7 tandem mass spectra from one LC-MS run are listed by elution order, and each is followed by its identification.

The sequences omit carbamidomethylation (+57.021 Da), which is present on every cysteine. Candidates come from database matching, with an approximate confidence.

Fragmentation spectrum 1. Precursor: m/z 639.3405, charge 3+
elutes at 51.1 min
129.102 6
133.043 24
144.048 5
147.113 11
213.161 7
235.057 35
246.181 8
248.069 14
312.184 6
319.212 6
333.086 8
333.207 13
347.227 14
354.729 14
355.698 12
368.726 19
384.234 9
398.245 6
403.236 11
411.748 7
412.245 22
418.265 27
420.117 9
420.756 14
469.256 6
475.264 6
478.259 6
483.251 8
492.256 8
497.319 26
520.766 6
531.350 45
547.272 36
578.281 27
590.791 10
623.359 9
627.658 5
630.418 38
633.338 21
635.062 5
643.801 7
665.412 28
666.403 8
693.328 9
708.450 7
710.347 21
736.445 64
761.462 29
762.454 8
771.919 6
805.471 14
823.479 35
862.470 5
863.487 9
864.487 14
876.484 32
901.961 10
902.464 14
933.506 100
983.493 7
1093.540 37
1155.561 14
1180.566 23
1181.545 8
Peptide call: LNRLPAASCGDMVLATVK (firm)
Assignments: y1-H2O+ at 129.102; imm C(cam) at 133.043; y1+ at 147.113; int. VL at 213.161; y2+ at 246.181; int. SC at 248.069; int. CGD at 333.086; b6++ at 333.207; y3+ at 347.227; b7++ at 368.726; b3+ at 384.234; b8-H2O++ at 403.236; b8++ at 412.245; y4+ at 418.265; int. SCGD at 420.117; b9-H2O++ at 483.251; b9++ at 492.256; b4+ at 497.319; b10++ at 520.766; y5+ at 531.350; y10++ at 547.272; b11++ at 578.281; y11++ at 590.791; y6+ at 630.418; precursor-H2O+++ at 633.338; b12++ at 643.801; b6+ at 665.412; b13++ at 693.328; a7+ at 708.450; y14++ at 710.347; b7+ at 736.445; y7+ at 761.462; b8-H2O+ at 805.471; b8+ at 823.479; y8+ at 876.484; y17++ at 901.961; y17++ isotope at 902.464; y9+ at 933.506; b9+ at 983.493; y10+ at 1093.540; b11+ at 1155.561; y11+ at 1180.566

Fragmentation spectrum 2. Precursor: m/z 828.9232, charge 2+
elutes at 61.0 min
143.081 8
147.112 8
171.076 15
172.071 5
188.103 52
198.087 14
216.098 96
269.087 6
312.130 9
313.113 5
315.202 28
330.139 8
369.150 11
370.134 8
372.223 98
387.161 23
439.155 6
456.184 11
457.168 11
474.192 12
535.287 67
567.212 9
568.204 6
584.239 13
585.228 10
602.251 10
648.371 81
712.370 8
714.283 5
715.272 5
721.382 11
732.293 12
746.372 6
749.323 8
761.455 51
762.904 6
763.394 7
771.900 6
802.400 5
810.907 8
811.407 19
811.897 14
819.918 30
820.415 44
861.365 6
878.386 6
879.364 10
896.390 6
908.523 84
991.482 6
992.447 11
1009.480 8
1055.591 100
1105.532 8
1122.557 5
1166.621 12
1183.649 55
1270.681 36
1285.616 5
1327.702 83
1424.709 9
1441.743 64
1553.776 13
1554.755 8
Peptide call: NTNGSQFFILYGPAK (firm)
Assignments: y1+ at 147.112; int. NG at 172.071; a2+ at 188.103; b2-H2O+ at 198.087; b2+ at 216.098; b3-H2O+ at 312.130; b3-NH3+ at 313.113; y3+ at 315.202; b3+ at 330.139; b4-H2O+ at 369.150; b4-NH3+ at 370.134; y4+ at 372.223; b4+ at 387.161; b5-H2O+ at 456.184; b5-NH3+ at 457.168; b5+ at 474.192; y5+ at 535.287; b6-H2O+ at 584.239; b6-NH3+ at 585.228; b6+ at 602.251; y6+ at 648.371; y13-H2O++ at 712.370; y13++ at 721.382; b7-NH3+ at 732.293; b7+ at 749.323; y7+ at 761.455; y14-NH3++ at 763.394; y14++ at 771.900; precursor-H2O++ at 819.918; precursor-NH3++ at 820.415; b8-H2O+ at 878.386; b8-NH3+ at 879.364; b8+ at 896.390; y8+ at 908.523; b9-NH3+ at 992.447; b9+ at 1009.480; y9+ at 1055.591; b10-NH3+ at 1105.532; b10+ at 1122.557; y10-NH3+ at 1166.621; y10+ at 1183.649; y11+ at 1270.681; b11+ at 1285.616; y12+ at 1327.702; y13-NH3+ at 1424.709; y13+ at 1441.743

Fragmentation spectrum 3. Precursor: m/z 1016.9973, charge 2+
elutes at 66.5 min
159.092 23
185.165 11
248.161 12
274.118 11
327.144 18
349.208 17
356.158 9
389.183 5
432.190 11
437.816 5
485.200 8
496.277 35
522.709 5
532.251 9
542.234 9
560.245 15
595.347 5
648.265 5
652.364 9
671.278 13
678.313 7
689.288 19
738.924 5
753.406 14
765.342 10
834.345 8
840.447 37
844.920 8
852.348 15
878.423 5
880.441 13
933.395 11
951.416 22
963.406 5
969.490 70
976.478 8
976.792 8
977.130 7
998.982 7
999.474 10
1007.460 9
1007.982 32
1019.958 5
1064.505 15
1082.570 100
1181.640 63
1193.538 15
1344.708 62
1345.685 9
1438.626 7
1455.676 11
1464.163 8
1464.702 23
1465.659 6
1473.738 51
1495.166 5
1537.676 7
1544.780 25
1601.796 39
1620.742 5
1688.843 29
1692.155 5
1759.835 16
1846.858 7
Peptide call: WSASGAEYVIESTGVFTTK (firm)
Assignments: imm W at 159.092; y2+ at 248.161; b2+ at 274.118; b3-H2O+ at 327.144; y3+ at 349.208; b4+ at 432.190; y4+ at 496.277; a6+ at 532.251; b6-H2O+ at 542.234; b6+ at 560.245; y5+ at 595.347; y6+ at 652.364; b7-H2O+ at 671.278; b7+ at 689.288; y7+ at 753.406; b8-H2O+ at 834.345; y8+ at 840.447; y16++ at 844.920; b8+ at 852.348; y17++ at 880.441; b9-H2O+ at 933.395; b9+ at 951.416; y9+ at 969.490; precursor-H2O++ at 1007.982; b10+ at 1064.505; y10+ at 1082.570; y11+ at 1181.640; b11+ at 1193.538; y12+ at 1344.708; b14+ at 1438.626; y13+ at 1473.738; y14+ at 1544.780; y15+ at 1601.796; y16+ at 1688.843

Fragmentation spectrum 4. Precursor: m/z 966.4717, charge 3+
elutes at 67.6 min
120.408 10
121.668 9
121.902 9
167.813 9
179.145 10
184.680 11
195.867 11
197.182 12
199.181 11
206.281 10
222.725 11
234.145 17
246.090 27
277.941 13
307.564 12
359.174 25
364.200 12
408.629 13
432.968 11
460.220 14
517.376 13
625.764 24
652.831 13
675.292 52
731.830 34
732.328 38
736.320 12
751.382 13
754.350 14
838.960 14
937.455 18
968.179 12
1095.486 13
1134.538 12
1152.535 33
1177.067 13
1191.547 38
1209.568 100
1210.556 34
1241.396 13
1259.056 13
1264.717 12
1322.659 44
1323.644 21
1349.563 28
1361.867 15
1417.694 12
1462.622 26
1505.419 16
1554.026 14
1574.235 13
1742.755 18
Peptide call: NMITGTSQADCAVLIIGGGTGEFEAGISK (good)
Assignments: y2+ at 234.145; b2+ at 246.090; b3+ at 359.174; b4+ at 460.220; y14-H2O++ at 652.831; y7+ at 751.382; y9+ at 937.455; y12-H2O+ at 1134.538; y12+ at 1152.535; y13-H2O+ at 1191.547; y13+ at 1209.568; y14+ at 1322.659; b13+ at 1349.563

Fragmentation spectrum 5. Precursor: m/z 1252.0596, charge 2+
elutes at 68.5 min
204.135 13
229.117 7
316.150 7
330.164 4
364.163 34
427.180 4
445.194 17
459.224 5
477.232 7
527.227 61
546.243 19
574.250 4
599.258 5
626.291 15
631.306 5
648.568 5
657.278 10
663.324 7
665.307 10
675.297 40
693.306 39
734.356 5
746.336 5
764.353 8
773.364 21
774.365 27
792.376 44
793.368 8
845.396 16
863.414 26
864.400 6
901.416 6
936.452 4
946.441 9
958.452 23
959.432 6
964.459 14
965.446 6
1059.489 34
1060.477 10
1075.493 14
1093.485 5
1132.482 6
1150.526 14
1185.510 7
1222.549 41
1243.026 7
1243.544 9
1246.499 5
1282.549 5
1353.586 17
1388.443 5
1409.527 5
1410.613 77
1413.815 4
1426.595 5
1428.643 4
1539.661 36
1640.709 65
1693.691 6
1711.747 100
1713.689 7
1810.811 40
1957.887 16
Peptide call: TDVETFVATEGMYTGQFVYCGK (firm)
Assignments: y2+ at 204.135; int. VE at 229.117; b3+ at 316.150; int. VET at 330.164; y3+ at 364.163; b4-H2O+ at 427.180; b4+ at 445.194; int. VETF at 477.232; y4+ at 527.227; b5+ at 546.243; y5+ at 626.291; b6-H2O+ at 675.297; b6+ at 693.306; y6+ at 773.364; b7-H2O+ at 774.365; b7+ at 792.376; b8-H2O+ at 845.396; b8+ at 863.414; y7+ at 901.416; b9-H2O+ at 946.441; y8+ at 958.452; b9+ at 964.459; y9+ at 1059.489; b10-H2O+ at 1075.493; b11+ at 1150.526; y10+ at 1222.549; precursor-NH3++ at 1243.544; y11+ at 1353.586; y12+ at 1410.613; y13+ at 1539.661; y14+ at 1640.709; y15+ at 1711.747; y16+ at 1810.811; y17+ at 1957.887

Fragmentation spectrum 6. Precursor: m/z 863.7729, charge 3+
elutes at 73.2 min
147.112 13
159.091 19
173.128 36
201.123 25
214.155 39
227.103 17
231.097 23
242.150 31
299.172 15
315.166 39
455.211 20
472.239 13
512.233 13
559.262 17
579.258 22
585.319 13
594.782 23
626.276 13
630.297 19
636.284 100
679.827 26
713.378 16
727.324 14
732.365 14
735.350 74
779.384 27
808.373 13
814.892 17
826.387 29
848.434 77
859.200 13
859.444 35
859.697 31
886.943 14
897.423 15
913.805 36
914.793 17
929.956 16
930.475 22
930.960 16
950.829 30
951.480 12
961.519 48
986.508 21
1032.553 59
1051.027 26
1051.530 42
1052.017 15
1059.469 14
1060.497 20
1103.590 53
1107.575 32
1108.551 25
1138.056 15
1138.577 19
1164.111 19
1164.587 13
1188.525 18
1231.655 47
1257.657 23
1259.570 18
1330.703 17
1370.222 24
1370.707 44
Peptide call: SINPDEAVAYGAAVQAAILVGDTSEK (firm)
Assignments: y1+ at 147.112; a2+ at 173.128; b2+ at 201.123; int. AVA at 242.150; int. AVQ at 299.172; b3+ at 315.166; int. PDEAV at 512.233; y5+ at 579.258; y6+ at 636.284; b7+ at 727.324; y7+ at 735.350; b8-H2O+ at 808.373; b8+ at 826.387; y8+ at 848.434; b9+ at 897.423; y9+ at 961.519; y10+ at 1032.553; b10+ at 1060.497; y11+ at 1103.590; y23++ at 1138.056; y12+ at 1231.655; b13+ at 1259.570; y13+ at 1330.703

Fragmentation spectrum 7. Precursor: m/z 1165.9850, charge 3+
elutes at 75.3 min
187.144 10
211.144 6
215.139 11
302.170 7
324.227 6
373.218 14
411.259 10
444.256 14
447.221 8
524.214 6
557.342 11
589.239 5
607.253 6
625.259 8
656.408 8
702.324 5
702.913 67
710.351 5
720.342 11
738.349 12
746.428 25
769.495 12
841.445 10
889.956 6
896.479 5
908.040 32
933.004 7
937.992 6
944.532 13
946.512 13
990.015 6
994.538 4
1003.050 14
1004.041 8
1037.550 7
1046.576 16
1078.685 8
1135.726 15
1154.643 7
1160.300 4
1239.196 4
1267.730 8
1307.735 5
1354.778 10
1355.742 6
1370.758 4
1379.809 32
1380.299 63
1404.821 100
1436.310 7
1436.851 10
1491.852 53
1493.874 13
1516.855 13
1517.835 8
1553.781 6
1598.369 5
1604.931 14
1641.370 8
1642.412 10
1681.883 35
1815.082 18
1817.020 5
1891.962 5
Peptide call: TLSYCLPAIVHINAQPLLSPGDGPIVLVLAPTR (firm)
Assignments: a2+ at 187.144; int. LP at 211.144; b2+ at 215.139; b3+ at 302.170; int. PLL at 324.227; y3+ at 373.218; int. PLLS at 411.259; y4+ at 444.256; b4-H2O+ at 447.221; int. LSYC at 524.214; y5+ at 557.342; b5-H2O+ at 607.253; b5+ at 625.259; y6+ at 656.408; y14++ at 702.913; a6+ at 710.351; b6-H2O+ at 720.342; b6+ at 738.349; y15++ at 746.428; y7+ at 769.495; b15++ at 841.445; b16++ at 889.956; y18++ at 908.040; b17-NH3++ at 937.992; b17++ at 946.512; b18-NH3++ at 994.538; b18++ at 1003.050; b19-H2O++ at 1037.550; b19++ at 1046.576; y10+ at 1078.685; y11+ at 1135.726; precursor-NH3+++ at 1160.300; y24++ at 1239.196; b26-NH3++ at 1355.742; y27++ at 1379.809; y27++ isotope at 1380.299; y14+ at 1404.821; y15+ at 1491.852; b29-H2O++ at 1517.835; y16+ at 1604.931; b15+ at 1681.883; y18+ at 1815.082

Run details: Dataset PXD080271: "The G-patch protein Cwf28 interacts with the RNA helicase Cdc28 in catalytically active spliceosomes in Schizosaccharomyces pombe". This one is from Schizosaccharomyces pombe. The study asks which proteins associate with the essential fission yeast G-patch protein Cwf28, to place it within the spliceosome. Native Cwf28-containing complexes were isolated by tandem affinity purification from a TAP-tagged strain and identified by LC-MS/MS. Two biological replicates were each measured in technical duplicate, with no control pulldown. Sample conditions: strain: h- cwf28-TAP::KanMX4; genotype: Cwf28 C-terminally TAP-tagged; material: tandem affinity purification eluate from cells; treatment: bait: Cwf28-TAP; medium: YE + 5S, 32 °C; extract: tandem affinity purification, tryptic digest. Proteolysis was carried out with trypsin. The peptide ions were fragmented by HCD; the mass spectrometer was LTQ Orbitrap Elite.